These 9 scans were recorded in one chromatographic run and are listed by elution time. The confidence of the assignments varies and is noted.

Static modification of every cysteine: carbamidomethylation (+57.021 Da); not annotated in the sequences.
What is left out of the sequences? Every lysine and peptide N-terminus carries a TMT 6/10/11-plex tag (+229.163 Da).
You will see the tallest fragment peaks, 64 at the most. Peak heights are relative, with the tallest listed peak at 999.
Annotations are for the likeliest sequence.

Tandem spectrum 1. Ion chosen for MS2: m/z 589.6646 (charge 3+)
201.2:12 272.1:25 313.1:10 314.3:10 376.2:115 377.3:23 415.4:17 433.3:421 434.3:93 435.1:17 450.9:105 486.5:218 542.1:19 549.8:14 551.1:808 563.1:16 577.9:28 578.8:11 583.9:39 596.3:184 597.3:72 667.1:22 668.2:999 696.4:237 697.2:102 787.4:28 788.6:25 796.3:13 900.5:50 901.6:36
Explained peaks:
y1 +K	376.2
y2 +G	433.3
y3 +Y	596.3
b5	787.4
b6 +L	900.5
b6^2+	450.9
b7^2+ +A	486.5
b8^2+ +E	551.1
b10^2+ +AY	668.2
b11^2+ +G	696.4
precursor-18^3+	583.9
y1 isotope	377.3
y3 isotope	597.3
b6 isotope	901.6
Suggested sequence: MTPEVLAEAYGK, probability 99%

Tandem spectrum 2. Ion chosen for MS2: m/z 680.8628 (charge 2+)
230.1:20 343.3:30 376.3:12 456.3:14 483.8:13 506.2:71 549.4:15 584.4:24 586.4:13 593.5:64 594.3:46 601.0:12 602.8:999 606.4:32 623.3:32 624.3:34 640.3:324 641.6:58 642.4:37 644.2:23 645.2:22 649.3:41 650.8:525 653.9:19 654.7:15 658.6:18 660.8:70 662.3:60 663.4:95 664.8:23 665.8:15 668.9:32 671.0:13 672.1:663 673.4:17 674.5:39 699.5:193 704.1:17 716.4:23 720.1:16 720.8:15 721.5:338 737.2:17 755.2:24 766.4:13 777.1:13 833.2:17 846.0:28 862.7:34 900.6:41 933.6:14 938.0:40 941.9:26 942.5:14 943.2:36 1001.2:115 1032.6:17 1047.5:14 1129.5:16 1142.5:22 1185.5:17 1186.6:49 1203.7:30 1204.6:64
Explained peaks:
y5	640.3
b1 +L	343.3
b3 +LQ	584.4
b4 +D[Cation:Na]	721.5
b8	1186.6
y5-17	623.3
precursor-18^2+	672.1
Suggested sequence: LLQDFFNGR plus a sodium ion in place of a proton (+21.982 Da), site not determined, probability 90%

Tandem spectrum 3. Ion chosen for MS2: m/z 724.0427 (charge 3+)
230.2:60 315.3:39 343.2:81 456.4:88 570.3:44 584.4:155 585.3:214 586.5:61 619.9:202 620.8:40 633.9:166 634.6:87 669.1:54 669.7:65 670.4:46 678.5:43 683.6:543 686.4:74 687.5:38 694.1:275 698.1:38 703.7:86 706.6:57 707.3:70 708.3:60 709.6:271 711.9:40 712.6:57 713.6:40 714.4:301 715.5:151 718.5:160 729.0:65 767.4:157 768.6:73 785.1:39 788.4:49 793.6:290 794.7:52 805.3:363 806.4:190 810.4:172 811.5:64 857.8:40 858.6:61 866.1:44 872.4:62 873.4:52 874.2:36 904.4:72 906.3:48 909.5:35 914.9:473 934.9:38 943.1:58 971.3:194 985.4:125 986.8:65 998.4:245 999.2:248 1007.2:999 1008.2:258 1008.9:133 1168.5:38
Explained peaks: none
Suggested sequence: unassigned

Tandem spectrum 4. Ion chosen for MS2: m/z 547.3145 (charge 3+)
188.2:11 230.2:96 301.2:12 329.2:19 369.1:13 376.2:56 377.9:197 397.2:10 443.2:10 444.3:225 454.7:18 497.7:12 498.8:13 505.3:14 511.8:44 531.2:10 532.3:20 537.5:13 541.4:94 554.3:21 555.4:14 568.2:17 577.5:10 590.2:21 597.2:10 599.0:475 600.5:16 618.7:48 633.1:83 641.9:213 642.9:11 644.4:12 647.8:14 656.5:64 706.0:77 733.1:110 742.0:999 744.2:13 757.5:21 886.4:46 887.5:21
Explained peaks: none
Suggested sequence: none found

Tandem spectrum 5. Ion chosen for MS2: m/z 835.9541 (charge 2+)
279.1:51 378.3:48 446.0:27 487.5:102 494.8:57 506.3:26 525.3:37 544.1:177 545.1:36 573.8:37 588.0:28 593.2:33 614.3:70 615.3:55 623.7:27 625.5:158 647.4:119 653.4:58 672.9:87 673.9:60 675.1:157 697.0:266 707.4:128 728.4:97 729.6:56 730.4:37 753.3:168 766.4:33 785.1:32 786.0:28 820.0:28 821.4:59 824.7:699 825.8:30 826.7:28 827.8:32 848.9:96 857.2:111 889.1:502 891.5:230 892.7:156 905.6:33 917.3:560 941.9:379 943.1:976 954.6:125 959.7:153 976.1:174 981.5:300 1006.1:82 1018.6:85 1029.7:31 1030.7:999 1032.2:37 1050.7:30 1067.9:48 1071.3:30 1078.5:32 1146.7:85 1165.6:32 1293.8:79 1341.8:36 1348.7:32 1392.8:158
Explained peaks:
y2 +LM[Oxidation]	279.1
y3 +V	378.3
y4 +F	525.3
y6 +GA	653.4
y7 +I	766.4
y9 +SQ	981.5
y10 +P	1078.5
y11 +S	1165.6
b2 +LY	506.3
b3 +S	593.2
b6 +PSQ	905.6
b7 +I	1018.6
b9 +GA	1146.7
b10 +F	1293.8
b11 +V	1392.8
Suggested sequence: LYSPSQIGAFVLM[Oxidation], probability 85%

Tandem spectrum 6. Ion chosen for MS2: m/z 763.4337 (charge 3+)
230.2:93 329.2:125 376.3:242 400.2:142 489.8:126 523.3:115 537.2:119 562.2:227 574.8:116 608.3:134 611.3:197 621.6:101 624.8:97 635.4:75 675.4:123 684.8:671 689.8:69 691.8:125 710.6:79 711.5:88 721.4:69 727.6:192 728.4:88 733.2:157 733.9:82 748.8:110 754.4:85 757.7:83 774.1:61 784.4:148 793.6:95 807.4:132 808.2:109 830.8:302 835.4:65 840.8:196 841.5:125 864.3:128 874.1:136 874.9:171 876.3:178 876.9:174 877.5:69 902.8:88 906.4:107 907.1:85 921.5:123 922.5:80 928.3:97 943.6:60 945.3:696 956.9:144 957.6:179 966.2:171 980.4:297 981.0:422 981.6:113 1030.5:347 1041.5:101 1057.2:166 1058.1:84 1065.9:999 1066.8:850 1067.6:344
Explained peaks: none
Suggested sequence: unknown

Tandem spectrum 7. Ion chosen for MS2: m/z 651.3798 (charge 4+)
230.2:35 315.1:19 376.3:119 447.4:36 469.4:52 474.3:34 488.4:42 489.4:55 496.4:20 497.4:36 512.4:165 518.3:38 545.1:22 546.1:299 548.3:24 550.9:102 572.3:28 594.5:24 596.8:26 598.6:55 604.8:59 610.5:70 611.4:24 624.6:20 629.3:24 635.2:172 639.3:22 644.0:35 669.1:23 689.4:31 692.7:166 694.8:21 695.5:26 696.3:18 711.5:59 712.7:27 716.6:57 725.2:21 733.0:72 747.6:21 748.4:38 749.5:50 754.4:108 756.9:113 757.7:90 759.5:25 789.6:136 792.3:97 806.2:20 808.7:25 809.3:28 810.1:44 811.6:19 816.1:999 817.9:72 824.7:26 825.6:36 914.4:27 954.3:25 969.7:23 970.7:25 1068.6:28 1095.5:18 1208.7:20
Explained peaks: none
Suggested sequence: no peptide assigned

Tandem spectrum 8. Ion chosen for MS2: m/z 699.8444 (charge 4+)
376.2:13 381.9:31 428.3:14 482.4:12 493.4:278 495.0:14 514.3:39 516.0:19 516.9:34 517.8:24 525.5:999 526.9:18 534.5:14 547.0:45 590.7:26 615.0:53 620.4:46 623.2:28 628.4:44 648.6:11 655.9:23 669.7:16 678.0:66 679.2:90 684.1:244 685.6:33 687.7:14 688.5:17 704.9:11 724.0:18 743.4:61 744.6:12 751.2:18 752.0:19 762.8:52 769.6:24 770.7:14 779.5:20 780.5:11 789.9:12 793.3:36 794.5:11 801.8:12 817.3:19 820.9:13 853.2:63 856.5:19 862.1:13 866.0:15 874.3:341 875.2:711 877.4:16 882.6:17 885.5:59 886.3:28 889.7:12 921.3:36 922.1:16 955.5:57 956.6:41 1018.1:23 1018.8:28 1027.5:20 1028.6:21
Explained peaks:
y9^2+	514.3
y14^2+	853.2
y15^2+ +H	921.3
b4	628.4
b5 +D	743.4
b7 +LV	955.5
b8^2+ +H	547.0
b9^2+ +F	620.4
b10^2+ +D	678.0
b13^2+ +FMD[Cation:Na]	885.5
b16^2+ +PPA	1018.1
b7 isotope	956.6
Suggested sequence: LGIDDLVHFDFMDPPAPETLM[Oxidation]R + a sodium ion in place of a proton (+21.982 Da) (site open), probability 90%

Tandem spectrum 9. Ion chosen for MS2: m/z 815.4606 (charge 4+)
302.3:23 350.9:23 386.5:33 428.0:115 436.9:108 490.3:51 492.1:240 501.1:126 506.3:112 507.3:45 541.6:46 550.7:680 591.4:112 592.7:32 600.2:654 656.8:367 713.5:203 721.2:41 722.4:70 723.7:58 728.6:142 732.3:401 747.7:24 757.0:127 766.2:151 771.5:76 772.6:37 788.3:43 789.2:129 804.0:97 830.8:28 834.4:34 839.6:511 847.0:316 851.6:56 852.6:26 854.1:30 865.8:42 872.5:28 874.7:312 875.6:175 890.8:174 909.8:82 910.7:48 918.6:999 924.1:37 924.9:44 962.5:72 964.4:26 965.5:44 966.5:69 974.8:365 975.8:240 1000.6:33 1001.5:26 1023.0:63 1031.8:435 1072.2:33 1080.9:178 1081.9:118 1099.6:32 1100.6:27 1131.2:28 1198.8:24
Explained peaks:
y2 +NK	490.3
y3 +T	591.4
y4 +M	722.4
y10^2+	732.3
y13^2+ +ATL	874.7
y15^2+ +IS	974.8
b2 +YL	506.3
b5 +PPA	771.5
b6 +T	872.5
b7 +Q	1000.6
b7^2+	501.1
b9 +VV	1198.8
y7^2+ or b8^2+	550.7
y17^2+ or b18^2+	1080.9
b2 isotope	507.3
b5 isotope	772.6
b7 isotope	1001.5
Suggested sequence: YLPPATQVVLISATLPHEILEMTNK + a sodium ion in place of a proton (+21.982 Da) (site open), probability 90%

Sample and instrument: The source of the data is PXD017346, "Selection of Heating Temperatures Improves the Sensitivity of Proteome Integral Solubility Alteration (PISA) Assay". The sample comes from Homo sapiens. The sample: material: cell line lysate. Enzymatic digestion was performed using trypsin. Data were collected with CID fragmentation on Orbitrap Fusion. Fragment tolerance: 0.5 m/z.